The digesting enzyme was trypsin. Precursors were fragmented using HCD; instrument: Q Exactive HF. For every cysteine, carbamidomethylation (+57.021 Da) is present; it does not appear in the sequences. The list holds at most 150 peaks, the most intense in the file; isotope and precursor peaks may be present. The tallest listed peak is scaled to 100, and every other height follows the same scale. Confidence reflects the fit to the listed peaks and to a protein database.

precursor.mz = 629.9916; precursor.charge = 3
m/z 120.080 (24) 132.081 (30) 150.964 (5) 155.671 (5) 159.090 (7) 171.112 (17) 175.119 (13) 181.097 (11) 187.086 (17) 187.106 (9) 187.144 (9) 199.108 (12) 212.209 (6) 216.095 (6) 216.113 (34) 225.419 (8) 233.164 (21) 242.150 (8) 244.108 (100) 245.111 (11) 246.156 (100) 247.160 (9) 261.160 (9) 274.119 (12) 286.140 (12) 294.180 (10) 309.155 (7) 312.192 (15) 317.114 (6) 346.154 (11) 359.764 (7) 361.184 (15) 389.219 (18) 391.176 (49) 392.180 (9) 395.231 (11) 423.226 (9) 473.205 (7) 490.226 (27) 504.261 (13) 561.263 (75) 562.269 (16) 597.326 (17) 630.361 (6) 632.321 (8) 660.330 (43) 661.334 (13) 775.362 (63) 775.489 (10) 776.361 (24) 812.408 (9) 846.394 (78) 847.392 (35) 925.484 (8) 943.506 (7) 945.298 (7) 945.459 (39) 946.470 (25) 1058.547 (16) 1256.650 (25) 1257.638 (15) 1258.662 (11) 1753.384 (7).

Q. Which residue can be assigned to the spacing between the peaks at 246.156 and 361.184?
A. Gap 115.028: aspartate (D), residue mass 115.027.

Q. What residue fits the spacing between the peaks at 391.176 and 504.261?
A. The gap comes to 113.085. The residue that fits is leucine or isoleucine (L/I), residue mass 113.084.

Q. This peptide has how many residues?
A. 17 residues.

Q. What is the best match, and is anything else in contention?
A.
1. GWFIQPTIVADVAEDAR | very high, 99%

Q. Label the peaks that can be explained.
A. 120.080 (F immonium), 159.090 (W immonium), 171.112 (int(VA)), 175.119 (y1+), 181.097 (y3++), 199.108 (int(PT)), 216.113 (a2+), 233.164 (int(FI-CO)), 242.150 (int(IQ)), 244.108 (b2+), 245.111 (b2+ isotope), 246.156 (y2+), 247.160 (y2+ isotope), 261.160 (int(FI)), 286.140 (int(VAD)), 294.180 (int(PTI-H2O)), 312.192 (int(PTI)), 361.184 (y3+), 389.219 (int(FIQ)), 391.176 (b3+), 392.180 (b3+ isotope), 490.226 (y4+), 504.261 (b4+), 561.263 (y5+), 562.269 (y5+ isotope), 597.326 (int(PTIVAD)), 632.321 (b5+), 660.330 (y6+), 661.334 (y6+ isotope), 775.362 (y7+), 776.361 (y7+ isotope), 812.408 (b7-H2O+), 846.394 (y8+), 847.392 (y8+ isotope), 943.506 (b8+), 945.459 (y9+), 946.470 (y9+ isotope), 1058.547 (y10+), 1256.650 (y12+)

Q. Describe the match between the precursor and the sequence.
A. The calculated m/z is 629.9915, so the error is +0.2 ppm.